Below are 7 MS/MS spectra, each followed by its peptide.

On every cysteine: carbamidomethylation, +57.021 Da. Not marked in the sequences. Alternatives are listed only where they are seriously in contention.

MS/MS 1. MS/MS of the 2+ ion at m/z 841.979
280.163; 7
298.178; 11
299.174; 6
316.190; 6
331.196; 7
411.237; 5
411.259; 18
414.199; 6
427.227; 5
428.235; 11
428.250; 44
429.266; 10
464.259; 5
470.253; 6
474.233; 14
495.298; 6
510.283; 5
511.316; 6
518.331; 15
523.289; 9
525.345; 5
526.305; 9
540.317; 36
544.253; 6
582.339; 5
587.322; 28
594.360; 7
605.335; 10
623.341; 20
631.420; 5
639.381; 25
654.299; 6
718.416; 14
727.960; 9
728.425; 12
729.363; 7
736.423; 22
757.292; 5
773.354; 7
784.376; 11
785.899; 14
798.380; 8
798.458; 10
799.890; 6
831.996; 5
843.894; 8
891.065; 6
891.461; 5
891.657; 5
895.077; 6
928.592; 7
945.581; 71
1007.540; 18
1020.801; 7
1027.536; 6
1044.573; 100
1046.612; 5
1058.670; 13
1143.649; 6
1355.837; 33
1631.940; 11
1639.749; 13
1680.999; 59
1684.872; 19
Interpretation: NLAQLVPDVGSITSLR, 90%
From protein: Intraflagellar transport protein 140 homolog (Ift140, E9PY46)
Fragment ions:
280.163; 7 unassigned
298.178; 11 unassigned
299.174; 6 b3
316.190; 6 unassigned
331.196; 7 unassigned
411.237; 5 unassigned
411.259; 18 unassigned
414.199; 6 unassigned
427.227; 5 b4
428.235; 11 unassigned
428.250; 44 unassigned
429.266; 10 unassigned
464.259; 5 unassigned
470.253; 6 unassigned
474.233; 14 unassigned
495.298; 6 unassigned
510.283; 5 unassigned
511.316; 6 unassigned
518.331; 15 unassigned
523.289; 9 b5-NH3
525.345; 5 unassigned
526.305; 9 unassigned
540.317; 36 b5
544.253; 6 unassigned
582.339; 5 unassigned
587.322; 28 unassigned
594.360; 7 unassigned
605.335; 10 unassigned
623.341; 20 unassigned
631.420; 5 unassigned
639.381; 25 b6
654.299; 6 unassigned
718.416; 14 b7-H2O
727.960; 9 unassigned
728.425; 12 y14^2
729.363; 7 unassigned
736.423; 22 b7
757.292; 5 unassigned
773.354; 7 unassigned
784.376; 11 unassigned
785.899; 14 unassigned
798.380; 8 unassigned
798.458; 10 unassigned
799.890; 6 unassigned
831.996; 5 unassigned
843.894; 8 unassigned
891.065; 6 unassigned
891.461; 5 unassigned
891.657; 5 unassigned
895.077; 6 unassigned
928.592; 7 unassigned
945.581; 71 unassigned
1007.540; 18 b10
1020.801; 7 unassigned
1027.536; 6 y10-NH3
1044.573; 100 y10
1046.612; 5 unassigned
1058.670; 13 unassigned
1143.649; 6 y11
1355.837; 33 unassigned
1631.940; 11 unassigned
1639.749; 13 unassigned
1680.999; 59 unassigned
1684.872; 19 unassigned

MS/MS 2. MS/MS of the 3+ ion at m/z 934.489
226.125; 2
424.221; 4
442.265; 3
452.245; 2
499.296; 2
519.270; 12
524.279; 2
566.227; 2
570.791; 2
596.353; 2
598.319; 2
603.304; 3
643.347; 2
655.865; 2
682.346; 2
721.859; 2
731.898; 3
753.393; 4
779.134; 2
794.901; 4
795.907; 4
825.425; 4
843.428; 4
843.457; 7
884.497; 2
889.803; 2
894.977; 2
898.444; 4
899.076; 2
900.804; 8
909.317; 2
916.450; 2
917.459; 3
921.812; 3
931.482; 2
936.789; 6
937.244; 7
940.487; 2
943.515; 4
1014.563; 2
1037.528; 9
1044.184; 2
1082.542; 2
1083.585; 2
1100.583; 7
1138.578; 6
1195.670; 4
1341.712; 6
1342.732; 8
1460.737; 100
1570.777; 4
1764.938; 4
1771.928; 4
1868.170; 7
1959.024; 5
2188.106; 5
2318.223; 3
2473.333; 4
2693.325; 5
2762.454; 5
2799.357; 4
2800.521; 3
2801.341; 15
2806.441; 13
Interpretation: ASAVLCQIVASIQPPQTPPEAPQSSPK, 90%
From protein: Inactive tyrosine-protein kinase PEAK1 (Peak1, Q69Z38)
Fragment ions:
226.125; 2 unassigned
424.221; 4 int. PPQT
442.265; 3 b5
452.245; 2 unassigned
499.296; 2 unassigned
519.270; 12 y10^2
524.279; 2 unassigned
566.227; 2 unassigned
570.791; 2 unassigned
596.353; 2 unassigned
598.319; 2 unassigned
603.304; 3 unassigned
643.347; 2 y6
655.865; 2 unassigned
682.346; 2 y13^2
721.859; 2 y14-H2O^2
731.898; 3 unassigned
753.393; 4 unassigned
779.134; 2 unassigned
794.901; 4 y15^2
795.907; 4 unassigned
825.425; 4 b8-H2O
843.428; 4 b8
843.457; 7 unassigned
884.497; 2 unassigned
889.803; 2 unassigned
894.977; 2 y17^2
898.444; 4 unassigned
899.076; 2 unassigned
900.804; 8 unassigned
909.317; 2 unassigned
916.450; 2 unassigned
917.459; 3 unassigned
921.812; 3 unassigned
931.482; 2 unassigned
936.789; 6 unassigned
937.244; 7 unassigned
940.487; 2 y9
943.515; 4 unassigned
1014.563; 2 unassigned
1037.528; 9 y10
1044.184; 2 unassigned
1082.542; 2 unassigned
1083.585; 2 unassigned
1100.583; 7 b11
1138.578; 6 y11
1195.670; 4 b12-H2O
1341.712; 6 b13
1342.732; 8 unassigned
1460.737; 100 y14
1570.777; 4 y15-H2O
1764.938; 4 b17
1771.928; 4 unassigned
1868.170; 7 unassigned
1959.024; 5 b19
2188.106; 5 unassigned
2318.223; 3 unassigned
2473.333; 4 unassigned
2693.325; 5 unassigned
2762.454; 5 unassigned
2799.357; 4 unassigned
2800.521; 3 unassigned
2801.341; 15 unassigned
2806.441; 13 unassigned

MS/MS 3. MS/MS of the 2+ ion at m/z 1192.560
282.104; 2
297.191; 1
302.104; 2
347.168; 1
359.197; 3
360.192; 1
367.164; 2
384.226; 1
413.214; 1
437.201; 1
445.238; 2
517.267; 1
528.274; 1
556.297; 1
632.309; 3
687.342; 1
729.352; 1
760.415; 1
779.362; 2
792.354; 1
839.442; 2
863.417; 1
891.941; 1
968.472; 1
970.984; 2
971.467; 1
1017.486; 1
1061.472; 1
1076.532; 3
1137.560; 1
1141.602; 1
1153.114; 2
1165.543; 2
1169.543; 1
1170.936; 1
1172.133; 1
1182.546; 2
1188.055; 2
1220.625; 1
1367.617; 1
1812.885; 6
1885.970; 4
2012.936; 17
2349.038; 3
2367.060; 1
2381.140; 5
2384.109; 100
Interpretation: EELPSTGFGVTQETEFCIPDK, 90%
From protein: von Willebrand factor A domain-containing protein 8 (Vwa8, Q8CC88)
Fragment ions:
282.104; 2 unassigned
297.191; 1 unassigned
302.104; 2 unassigned
347.168; 1 unassigned
359.197; 3 y3
360.192; 1 unassigned
367.164; 2 unassigned
384.226; 1 unassigned
413.214; 1 unassigned
437.201; 1 unassigned
445.238; 2 unassigned
517.267; 1 unassigned
528.274; 1 unassigned
556.297; 1 unassigned
632.309; 3 y5
687.342; 1 unassigned
729.352; 1 unassigned
760.415; 1 unassigned
779.362; 2 y6
792.354; 1 unassigned
839.442; 2 unassigned
863.417; 1 unassigned
891.941; 1 unassigned
968.472; 1 unassigned
970.984; 2 unassigned
971.467; 1 unassigned
1017.486; 1 b10
1061.472; 1 unassigned
1076.532; 3 unassigned
1137.560; 1 unassigned
1141.602; 1 unassigned
1153.114; 2 unassigned
1165.543; 2 unassigned
1169.543; 1 unassigned
1170.936; 1 unassigned
1172.133; 1 unassigned
1182.546; 2 unassigned
1188.055; 2 unassigned
1220.625; 1 unassigned
1367.617; 1 y11
1812.885; 6 unassigned
1885.970; 4 unassigned
2012.936; 17 y18
2349.038; 3 unassigned
2367.060; 1 unassigned
2381.140; 5 unassigned
2384.109; 100 parent

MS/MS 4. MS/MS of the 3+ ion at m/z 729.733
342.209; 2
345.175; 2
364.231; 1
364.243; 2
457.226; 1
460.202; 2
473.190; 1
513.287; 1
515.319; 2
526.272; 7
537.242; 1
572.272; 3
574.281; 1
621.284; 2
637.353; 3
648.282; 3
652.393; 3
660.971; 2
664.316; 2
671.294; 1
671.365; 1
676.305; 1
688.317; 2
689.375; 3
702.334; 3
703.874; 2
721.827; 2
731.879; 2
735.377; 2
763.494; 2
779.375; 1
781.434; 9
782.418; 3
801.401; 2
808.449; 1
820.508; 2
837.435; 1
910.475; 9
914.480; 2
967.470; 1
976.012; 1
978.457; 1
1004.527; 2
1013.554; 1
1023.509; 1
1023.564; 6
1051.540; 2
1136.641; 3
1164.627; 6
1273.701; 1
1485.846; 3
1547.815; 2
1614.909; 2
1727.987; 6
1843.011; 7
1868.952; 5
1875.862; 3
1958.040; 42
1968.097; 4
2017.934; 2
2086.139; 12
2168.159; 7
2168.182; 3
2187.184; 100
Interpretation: TKDDLEVIHLIEEHQLVR, 99%
From protein: RNA-binding protein Ro60 (RO60, O08848)
Fragment ions:
342.209; 2 unassigned
345.175; 2 b3
364.231; 1 unassigned
364.243; 2 unassigned
457.226; 1 unassigned
460.202; 2 b4
473.190; 1 int. DDLE
513.287; 1 unassigned
515.319; 2 unassigned
526.272; 7 b9^2
537.242; 1 unassigned
572.272; 3 unassigned
574.281; 1 unassigned
621.284; 2 unassigned
637.353; 3 y10^2
648.282; 3 unassigned
652.393; 3 y5
660.971; 2 unassigned
664.316; 2 unassigned
671.294; 1 unassigned
671.365; 1 unassigned
676.305; 1 unassigned
688.317; 2 unassigned
689.375; 3 unassigned
702.334; 3 b6
703.874; 2 b12^2
721.827; 2 unassigned
731.879; 2 unassigned
735.377; 2 unassigned
763.494; 2 unassigned
779.375; 1 unassigned
781.434; 9 y6
782.418; 3 unassigned
801.401; 2 b7
808.449; 1 unassigned
820.508; 2 unassigned
837.435; 1 unassigned
910.475; 9 y7
914.480; 2 b8
967.470; 1 unassigned
976.012; 1 unassigned
978.457; 1 unassigned
1004.527; 2 unassigned
1013.554; 1 unassigned
1023.509; 1 unassigned
1023.564; 6 y8
1051.540; 2 b9
1136.641; 3 y9
1164.627; 6 b10
1273.701; 1 y10
1485.846; 3 y12
1547.815; 2 unassigned
1614.909; 2 y13
1727.987; 6 y14
1843.011; 7 y15
1868.952; 5 unassigned
1875.862; 3 unassigned
1958.040; 42 y16
1968.097; 4 unassigned
2017.934; 2 unassigned
2086.139; 12 y17
2168.159; 7 unassigned
2168.182; 3 unassigned
2187.184; 100 parent

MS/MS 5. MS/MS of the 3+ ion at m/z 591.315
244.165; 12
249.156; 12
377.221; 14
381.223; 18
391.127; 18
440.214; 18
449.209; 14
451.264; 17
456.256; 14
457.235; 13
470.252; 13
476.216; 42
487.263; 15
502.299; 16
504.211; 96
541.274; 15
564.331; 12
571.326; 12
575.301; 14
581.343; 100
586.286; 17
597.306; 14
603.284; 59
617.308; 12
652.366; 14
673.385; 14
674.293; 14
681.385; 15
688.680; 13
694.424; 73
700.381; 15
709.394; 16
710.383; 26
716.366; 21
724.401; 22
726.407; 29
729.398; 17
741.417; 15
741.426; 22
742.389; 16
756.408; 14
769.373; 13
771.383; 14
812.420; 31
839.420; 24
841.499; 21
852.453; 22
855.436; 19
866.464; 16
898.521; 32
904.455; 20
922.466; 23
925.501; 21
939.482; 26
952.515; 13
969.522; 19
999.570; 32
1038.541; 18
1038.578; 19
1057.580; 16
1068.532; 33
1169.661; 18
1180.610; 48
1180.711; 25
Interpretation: M[Oxidation]QDIVLGTGFLSIHPK, 99%
From protein: Erbin (Erbin, Q80TH2)
Fragment ions:
244.165; 12 y2
249.156; 12 unassigned
377.221; 14 unassigned
381.223; 18 y3
391.127; 18 b3
440.214; 18 b4-CH4SO
449.209; 14 unassigned
451.264; 17 int. LSIH
456.256; 14 unassigned
457.235; 13 unassigned
470.252; 13 unassigned
476.216; 42 a4
487.263; 15 unassigned
502.299; 16 unassigned
504.211; 96 b4
541.274; 15 unassigned
564.331; 12 unassigned
571.326; 12 unassigned
575.301; 14 unassigned
581.343; 100 y5
586.286; 17 unassigned
597.306; 14 unassigned
603.284; 59 b5
617.308; 12 unassigned
652.366; 14 b6-CH4SO
673.385; 14 unassigned
674.293; 14 unassigned
681.385; 15 unassigned
688.680; 13 unassigned
694.424; 73 y6
700.381; 15 unassigned
709.394; 16 unassigned
710.383; 26 unassigned
716.366; 21 b6
724.401; 22 unassigned
726.407; 29 unassigned
729.398; 17 unassigned
741.417; 15 unassigned
741.426; 22 unassigned
742.389; 16 unassigned
756.408; 14 unassigned
769.373; 13 unassigned
771.383; 14 unassigned
812.420; 31 unassigned
839.420; 24 unassigned
841.499; 21 y7
852.453; 22 unassigned
855.436; 19 unassigned
866.464; 16 unassigned
898.521; 32 y8
904.455; 20 unassigned
922.466; 23 unassigned
925.501; 21 unassigned
939.482; 26 unassigned
952.515; 13 unassigned
969.522; 19 unassigned
999.570; 32 y9
1038.541; 18 unassigned
1038.578; 19 y10-H2O
1057.580; 16 unassigned
1068.532; 33 unassigned
1169.661; 18 y11
1180.610; 48 unassigned
1180.711; 25 unassigned

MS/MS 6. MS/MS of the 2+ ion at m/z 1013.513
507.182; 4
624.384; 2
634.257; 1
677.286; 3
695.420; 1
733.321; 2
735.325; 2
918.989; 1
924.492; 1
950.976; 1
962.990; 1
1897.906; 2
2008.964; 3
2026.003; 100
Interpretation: KCESEVQQLEEALVHAR, 90%
From protein: Cingulin-like protein 1 (Cgnl1, Q6AW69)
Fragment ions:
507.182; 4 unassigned
624.384; 2 unassigned
634.257; 1 b5
677.286; 3 unassigned
695.420; 1 unassigned
733.321; 2 b6
735.325; 2 unassigned
918.989; 1 unassigned
924.492; 1 y8
950.976; 1 unassigned
962.990; 1 unassigned
1897.906; 2 y16
2008.964; 3 unassigned
2026.003; 100 parent

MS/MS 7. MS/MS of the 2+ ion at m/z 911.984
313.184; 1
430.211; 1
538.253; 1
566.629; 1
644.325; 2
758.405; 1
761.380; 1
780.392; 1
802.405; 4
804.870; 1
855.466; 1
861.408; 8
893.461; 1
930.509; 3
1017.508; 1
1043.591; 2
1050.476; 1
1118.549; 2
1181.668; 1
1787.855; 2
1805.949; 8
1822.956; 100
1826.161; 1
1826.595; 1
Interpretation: NPFANVHLKPTVTNDR, 90%
From protein: BAR/IMD domain-containing adapter protein 2 (Baiap2, Q8BKX1)
Fragment ions:
313.184; 1 unassigned
430.211; 1 b4
538.253; 1 unassigned
566.629; 1 unassigned
644.325; 2 unassigned
758.405; 1 b14-H2O^2
761.380; 1 unassigned
780.392; 1 b7
802.405; 4 y7
804.870; 1 unassigned
855.466; 1 unassigned
861.408; 8 unassigned
893.461; 1 b8
930.509; 3 y8
1017.508; 1 unassigned
1043.591; 2 y9
1050.476; 1 unassigned
1118.549; 2 unassigned
1181.668; 1 unassigned
1787.855; 2 unassigned
1805.949; 8 unassigned
1822.956; 100 parent
1826.161; 1 unassigned
1826.595; 1 unassigned

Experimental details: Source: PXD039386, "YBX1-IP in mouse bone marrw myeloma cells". Sample: Mus musculus. Digest: trypsin. Instrument used: Q Exactive HF. Fragmentation used: CID.